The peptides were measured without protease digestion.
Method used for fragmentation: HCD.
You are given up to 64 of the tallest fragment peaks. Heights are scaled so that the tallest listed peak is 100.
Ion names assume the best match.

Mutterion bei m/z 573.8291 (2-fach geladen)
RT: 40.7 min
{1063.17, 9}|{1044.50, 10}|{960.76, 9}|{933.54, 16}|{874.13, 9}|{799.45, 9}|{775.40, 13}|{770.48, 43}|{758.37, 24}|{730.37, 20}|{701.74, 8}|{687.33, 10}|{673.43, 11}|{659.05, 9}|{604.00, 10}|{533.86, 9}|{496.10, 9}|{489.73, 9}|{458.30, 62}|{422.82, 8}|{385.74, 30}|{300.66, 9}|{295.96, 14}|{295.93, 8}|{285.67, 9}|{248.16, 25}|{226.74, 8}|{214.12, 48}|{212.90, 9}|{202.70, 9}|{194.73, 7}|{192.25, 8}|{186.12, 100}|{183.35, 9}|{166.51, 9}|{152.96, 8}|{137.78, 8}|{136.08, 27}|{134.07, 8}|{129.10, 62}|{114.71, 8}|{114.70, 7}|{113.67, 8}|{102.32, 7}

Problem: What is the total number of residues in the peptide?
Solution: Peptide length = 10 residues.

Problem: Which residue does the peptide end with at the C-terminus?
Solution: Lysine, K.

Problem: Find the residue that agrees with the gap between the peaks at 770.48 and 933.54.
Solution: That is a gap of 163.06, so it matches tyrosine (Y) (residue mass 163.06).

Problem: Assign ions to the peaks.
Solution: 186.12 (a2), 458.30 (y4), 129.10 (y1-H2O), 214.12 (b2), 770.48 (y7), 385.74 (y7²⁺), 136.08 (immonium Y), 248.16 (y2), 933.54 (y8), 673.43 (y6)

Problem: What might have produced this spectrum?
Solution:
* NVYPSKPLTK (prob. 99%)

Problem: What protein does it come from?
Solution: Homocysteine-responsive endoplasmic reticulum-resident ubiquitin-like domain member 2 protein (HERPUD2, Q9BSE4), residues 43 to 52.

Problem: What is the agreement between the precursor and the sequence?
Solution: Calculated m/z 573.8295 implies an error of -0.7 ppm.

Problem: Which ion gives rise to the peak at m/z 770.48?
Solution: m/z: 770.48 | Ion: y7 | Description: the last 7 residues (PSKPLTK), charge 1+